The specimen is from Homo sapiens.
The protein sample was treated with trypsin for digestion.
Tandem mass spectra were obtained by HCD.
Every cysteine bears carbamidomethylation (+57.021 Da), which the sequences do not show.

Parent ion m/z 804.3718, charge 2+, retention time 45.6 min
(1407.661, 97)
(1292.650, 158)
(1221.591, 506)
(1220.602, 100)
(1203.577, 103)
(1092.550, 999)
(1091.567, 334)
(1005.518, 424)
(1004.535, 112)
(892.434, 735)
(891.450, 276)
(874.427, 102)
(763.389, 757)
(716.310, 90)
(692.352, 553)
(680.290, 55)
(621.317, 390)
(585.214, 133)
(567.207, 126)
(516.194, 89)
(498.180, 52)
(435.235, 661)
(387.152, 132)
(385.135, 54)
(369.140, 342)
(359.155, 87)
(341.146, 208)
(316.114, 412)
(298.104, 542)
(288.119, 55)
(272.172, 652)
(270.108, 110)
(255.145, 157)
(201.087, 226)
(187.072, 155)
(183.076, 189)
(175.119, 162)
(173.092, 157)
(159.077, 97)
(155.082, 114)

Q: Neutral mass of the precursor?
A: Multiplying (m/z − 1.00728) by 2 gives a neutral mass of 1606.729 Da.

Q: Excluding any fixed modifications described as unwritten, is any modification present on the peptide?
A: Yes. Modification list: deamidation on Q8.

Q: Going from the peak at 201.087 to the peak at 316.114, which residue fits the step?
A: The residue mass of aspartate (D) is 115.027, which matches the gap of 115.027.

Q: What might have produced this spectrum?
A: EADAESLQ[Deamidated]AAWYPR
Conf.: secure, 99%

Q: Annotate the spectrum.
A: internal-AD-CO (159.077), a2 (173.092), y1 (175.119), b2-H2O (183.076), internal-AD (187.072), b2 (201.087), y2-NH3 (255.145), y2 (272.172), a3 (288.119), b3-H2O (298.104), b3 (316.114), a4 (359.155), b4-H2O (369.140), b4 (387.152), y3 (435.235), b5-H2O (498.180), b5 (516.194), b6-H2O (585.214), y4 (621.317), y5 (692.352), b7 (716.310), y6 (763.389), y7 (892.434), y8 (1005.518), y9 (1092.550), y10-H2O (1203.577), y10 (1221.591), y12 (1407.661)

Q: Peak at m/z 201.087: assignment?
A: m/z 201.087 corresponds to b2, i.e. the first 2 residues (EA), charge 1+.

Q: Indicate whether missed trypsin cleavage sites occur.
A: There are none.